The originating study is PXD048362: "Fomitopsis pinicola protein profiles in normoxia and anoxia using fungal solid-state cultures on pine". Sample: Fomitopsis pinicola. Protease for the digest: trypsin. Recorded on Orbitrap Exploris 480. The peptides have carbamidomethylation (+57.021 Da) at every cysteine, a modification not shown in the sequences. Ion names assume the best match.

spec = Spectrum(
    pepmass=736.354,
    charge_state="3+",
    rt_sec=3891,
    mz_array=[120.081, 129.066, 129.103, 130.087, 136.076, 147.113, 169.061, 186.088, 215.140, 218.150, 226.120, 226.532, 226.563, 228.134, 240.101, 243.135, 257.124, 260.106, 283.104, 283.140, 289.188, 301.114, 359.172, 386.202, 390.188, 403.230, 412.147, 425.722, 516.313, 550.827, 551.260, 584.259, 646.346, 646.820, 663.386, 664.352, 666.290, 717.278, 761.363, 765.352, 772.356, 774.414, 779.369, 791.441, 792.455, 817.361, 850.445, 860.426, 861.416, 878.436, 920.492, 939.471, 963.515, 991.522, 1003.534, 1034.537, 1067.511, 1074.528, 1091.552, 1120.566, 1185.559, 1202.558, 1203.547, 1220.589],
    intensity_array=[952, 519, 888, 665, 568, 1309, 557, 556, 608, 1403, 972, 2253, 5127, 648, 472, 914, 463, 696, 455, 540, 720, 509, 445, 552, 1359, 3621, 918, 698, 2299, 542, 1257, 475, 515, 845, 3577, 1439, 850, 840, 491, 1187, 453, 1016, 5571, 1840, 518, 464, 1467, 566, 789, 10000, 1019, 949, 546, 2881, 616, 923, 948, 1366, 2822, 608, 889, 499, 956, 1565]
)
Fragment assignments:
mz,ion
120.081,imm. F
129.103,y1-H2O
130.087,y1-NH3
147.113,y1
260.106,b2
359.172,b3
584.259,b5-H2O
646.820,y12++
717.278,b6
939.471,y8
1067.511,y10
Plausible peptides: {"VCVQDDVVPQGAGFVDM(+15.99)QVK": "high, 90%"}
Mods: oxidation on M17
Chemical formula: C94H151N25O32S2
Intensity explained: 11%
Backbone bonds with an ion: 7 of 19
Source protein: Heme peroxidase (FOMPIDRAFT_1052690, S8DVE2)
Position in protein: 978-997
Observed mass: 2206.040 Da